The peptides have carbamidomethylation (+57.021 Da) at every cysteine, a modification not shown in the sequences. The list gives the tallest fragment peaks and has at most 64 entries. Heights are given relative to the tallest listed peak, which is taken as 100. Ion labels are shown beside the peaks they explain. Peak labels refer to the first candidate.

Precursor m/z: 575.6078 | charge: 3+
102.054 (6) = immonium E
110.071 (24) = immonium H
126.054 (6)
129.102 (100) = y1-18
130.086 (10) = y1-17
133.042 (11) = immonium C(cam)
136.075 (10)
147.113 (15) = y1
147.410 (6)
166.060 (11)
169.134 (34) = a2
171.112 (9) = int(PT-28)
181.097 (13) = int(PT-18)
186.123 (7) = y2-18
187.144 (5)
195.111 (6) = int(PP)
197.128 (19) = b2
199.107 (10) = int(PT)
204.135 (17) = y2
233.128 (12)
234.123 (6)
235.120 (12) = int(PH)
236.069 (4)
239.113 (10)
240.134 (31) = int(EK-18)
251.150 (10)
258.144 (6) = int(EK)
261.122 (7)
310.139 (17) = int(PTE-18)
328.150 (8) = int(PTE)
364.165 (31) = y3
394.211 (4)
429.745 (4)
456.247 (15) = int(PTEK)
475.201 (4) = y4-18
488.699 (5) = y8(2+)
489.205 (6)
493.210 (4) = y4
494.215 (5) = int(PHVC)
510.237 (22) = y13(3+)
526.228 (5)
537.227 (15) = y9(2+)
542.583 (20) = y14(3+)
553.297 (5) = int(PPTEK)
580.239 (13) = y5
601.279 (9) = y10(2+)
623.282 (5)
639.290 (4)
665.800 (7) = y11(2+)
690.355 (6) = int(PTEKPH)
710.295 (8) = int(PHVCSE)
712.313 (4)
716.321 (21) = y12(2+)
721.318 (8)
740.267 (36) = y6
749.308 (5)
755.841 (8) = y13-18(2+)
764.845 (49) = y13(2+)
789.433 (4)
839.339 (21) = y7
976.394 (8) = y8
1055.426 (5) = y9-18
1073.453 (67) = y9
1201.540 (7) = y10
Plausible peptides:
* VPPTEKPHVCSECGK | 0.99
Modified residues: only the fixed ones
Calculated mass: 1723.8022 Da
Intensity explained: 84%
Backbone bonds with an ion: 14 of 14
Residues whose order the peaks leave open: none

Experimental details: The sample: run type: standard. Fragmented by HCD. The peptides are synthetic standards.